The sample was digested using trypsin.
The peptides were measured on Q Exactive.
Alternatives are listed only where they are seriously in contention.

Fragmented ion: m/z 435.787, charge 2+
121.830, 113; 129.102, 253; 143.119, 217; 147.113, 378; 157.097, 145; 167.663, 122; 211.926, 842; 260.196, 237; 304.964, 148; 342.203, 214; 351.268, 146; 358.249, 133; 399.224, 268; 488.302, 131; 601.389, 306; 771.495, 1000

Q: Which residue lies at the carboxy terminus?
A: Lysine, symbol K.

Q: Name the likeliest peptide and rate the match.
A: VGILDLLK
P(correct): 99%

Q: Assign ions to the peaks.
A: 129.102 -> a2; 147.113 -> y1; 157.097 -> b2; 260.196 -> y2; 342.203 -> internal ILD; 399.224 -> internal GILD; 488.302 -> y4; 601.389 -> y5; 771.495 -> y7

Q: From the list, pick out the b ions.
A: b2.

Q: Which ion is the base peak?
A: The peak at m/z 771.495 comes from y7, that is, the last 7 residues (GILDLLK), charge 1+.

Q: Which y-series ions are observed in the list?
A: y1, y2, y4, y5 and y7.